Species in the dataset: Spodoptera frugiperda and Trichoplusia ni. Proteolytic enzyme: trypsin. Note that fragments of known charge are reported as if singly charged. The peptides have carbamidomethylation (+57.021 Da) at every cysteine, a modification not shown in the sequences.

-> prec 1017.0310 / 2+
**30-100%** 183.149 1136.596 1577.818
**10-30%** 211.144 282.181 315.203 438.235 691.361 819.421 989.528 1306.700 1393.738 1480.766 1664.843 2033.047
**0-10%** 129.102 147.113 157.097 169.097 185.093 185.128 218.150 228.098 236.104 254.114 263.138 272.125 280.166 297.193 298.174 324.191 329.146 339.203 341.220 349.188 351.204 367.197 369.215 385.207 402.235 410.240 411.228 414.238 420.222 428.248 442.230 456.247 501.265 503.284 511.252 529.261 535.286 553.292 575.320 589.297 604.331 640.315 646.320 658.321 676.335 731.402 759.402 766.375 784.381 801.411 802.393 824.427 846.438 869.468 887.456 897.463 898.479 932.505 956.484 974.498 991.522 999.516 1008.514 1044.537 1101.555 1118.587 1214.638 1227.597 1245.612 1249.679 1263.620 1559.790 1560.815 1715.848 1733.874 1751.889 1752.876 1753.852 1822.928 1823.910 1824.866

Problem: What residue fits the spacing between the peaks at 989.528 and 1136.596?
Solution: Gap 147.068: phenylalanine (F), residue mass 147.068.

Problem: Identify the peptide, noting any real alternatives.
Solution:
1. PIASSPSSGIFGIQSTTSPAK (prob. 99%)

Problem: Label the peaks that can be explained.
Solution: [(129.102, "y1-H2O"), (147.113, "y1"), (157.097, "int SP-CO"), (169.097, "int PA"), (183.149, "a2"), (185.093, "int SP"), (185.128, "int IA"), (211.144, "b2"), (218.150, "y2"), (254.114, "int SSP-H2O"), (272.125, "int SSP"), (282.181, "b3"), (297.193, "y3-H2O"), (298.174, "y3-NH3"), (315.203, "y3"), (329.146, "int PSSG"), (341.220, "a4"), (351.204, "b4-H2O"), (369.215, "b4"), (385.207, "y4-NH3"), (402.235, "y4"), (428.248, "a5"), (438.235, "b5-H2O"), (442.230, "int PSSGI"), (456.247, "b5"), (503.284, "y5"), (535.286, "b6-H2O"), (589.297, "int PSSGIF"), (604.331, "y6"), (691.361, "y7"), (766.375, "b9-H2O"), (784.381, "b9"), (801.411, "y8-H2O"), (802.393, "y8-NH3"), (819.421, "y8"), (869.468, "a10"), (897.463, "b10"), (932.505, "y9"), (989.528, "y10"), (1008.514, "precursor-NH3²⁺"), (1044.537, "b11"), (1101.555, "b12"), (1118.587, "y11-H2O"), (1136.596, "y11"), (1214.638, "b13"), (1249.679, "y12"), (1306.700, "y13"), (1393.738, "y14"), (1480.766, "y15"), (1577.818, "y16"), (1664.843, "y17"), (1733.874, "y18-H2O"), (1751.889, "y18"), (1822.928, "y19"), (2033.047, "precursor")]

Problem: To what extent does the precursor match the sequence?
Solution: We calculate m/z 1017.0311, so the error is -0.1 ppm.

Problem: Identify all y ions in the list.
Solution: y1, y2, y3, y4, y5, y6, y7, y8, y9, y10, y11, y12, y13, y14, y15, y16, y17, y18 and y19.

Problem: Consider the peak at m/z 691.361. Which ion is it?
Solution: m/z 691.361: y7, the last 7 residues (STTSPAK), charge 1+.